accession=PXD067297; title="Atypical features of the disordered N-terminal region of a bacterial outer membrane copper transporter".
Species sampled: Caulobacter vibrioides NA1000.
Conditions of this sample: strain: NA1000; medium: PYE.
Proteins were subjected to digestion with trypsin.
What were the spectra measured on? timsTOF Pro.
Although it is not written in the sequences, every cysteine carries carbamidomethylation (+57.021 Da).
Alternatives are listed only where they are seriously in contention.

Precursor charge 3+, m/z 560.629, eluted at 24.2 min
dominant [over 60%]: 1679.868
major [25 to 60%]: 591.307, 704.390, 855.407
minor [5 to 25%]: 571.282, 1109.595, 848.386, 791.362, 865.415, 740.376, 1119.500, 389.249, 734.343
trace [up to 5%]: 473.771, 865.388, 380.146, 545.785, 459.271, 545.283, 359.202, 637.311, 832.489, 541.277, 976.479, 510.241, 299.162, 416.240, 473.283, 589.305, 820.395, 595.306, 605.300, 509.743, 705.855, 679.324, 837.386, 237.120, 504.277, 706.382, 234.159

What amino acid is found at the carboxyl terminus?
Arginine, i.e. R.

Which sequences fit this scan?
1. RLDADYGGKISDTLR	confident

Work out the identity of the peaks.
389.249 y(3), 473.771 y(9)²⁺, 504.277 y(4), 545.283 b(10)²⁺, 545.785 b(10)²⁺+i, 571.282 b(5), 591.307 y(5), 637.311 b(12)-H2O²⁺, 704.390 y(6), 705.855 y(13)²⁺, 734.343 b(6), 791.362 b(7), 820.395 a(8), 832.489 y(7), 848.386 b(8), 976.479 b(9), 1109.595 y(10), 1679.868 precursor

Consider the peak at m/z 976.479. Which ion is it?
Peak at m/z 976.479, assigned b(9): the first 9 residues (RLDADYGGK), charge 1+.

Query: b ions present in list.
b5, b6, b7, b8, b9 and b10.

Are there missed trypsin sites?
The peptide has 2, after R1 and K9.